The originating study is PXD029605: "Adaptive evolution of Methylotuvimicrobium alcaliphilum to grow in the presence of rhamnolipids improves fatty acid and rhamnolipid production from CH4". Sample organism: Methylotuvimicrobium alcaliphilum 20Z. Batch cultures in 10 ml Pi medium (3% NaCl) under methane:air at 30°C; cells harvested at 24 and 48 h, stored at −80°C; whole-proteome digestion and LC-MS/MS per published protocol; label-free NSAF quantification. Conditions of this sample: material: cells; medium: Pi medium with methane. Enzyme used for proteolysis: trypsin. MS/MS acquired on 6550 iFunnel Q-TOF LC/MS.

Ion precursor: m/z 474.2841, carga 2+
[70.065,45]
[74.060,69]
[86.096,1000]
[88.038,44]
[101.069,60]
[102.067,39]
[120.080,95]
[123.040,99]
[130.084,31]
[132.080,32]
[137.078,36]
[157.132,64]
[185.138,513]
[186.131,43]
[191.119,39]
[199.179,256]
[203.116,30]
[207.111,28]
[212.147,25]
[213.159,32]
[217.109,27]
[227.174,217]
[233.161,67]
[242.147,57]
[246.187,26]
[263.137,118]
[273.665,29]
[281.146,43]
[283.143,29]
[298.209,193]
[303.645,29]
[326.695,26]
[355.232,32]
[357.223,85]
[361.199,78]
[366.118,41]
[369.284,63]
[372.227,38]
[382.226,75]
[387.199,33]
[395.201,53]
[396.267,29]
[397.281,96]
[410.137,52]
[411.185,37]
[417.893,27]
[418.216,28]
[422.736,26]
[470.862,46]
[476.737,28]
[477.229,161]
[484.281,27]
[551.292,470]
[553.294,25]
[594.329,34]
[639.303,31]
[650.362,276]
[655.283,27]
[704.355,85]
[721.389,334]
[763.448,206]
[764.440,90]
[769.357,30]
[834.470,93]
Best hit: LALVGVGYR (secure, 99%)
Molecular formula: C44H74N12O11
Calculated monoisotopic mass: 946.5600 Da
Precursor error: -6.7 ppm
Explained intensity: 42%
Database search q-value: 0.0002
From protein: Large ribosomal subunit protein uL6 (rplF, G4STK3)
Position in protein: 87-95
Species: Methylotuvimicrobium alcaliphilum
Neutral mass: 946.554 Da
Ion assignments: y3+ (395.201) | y5+ (551.292) | y6+ (650.362) | y7+ (763.448) | y7++ (382.226) | y8+ (834.470) | b3+ (298.209) | b4+ (397.281) | a2+ (157.132) | a4+ (369.284) | int LV (213.159) | imm(L/I) (86.096)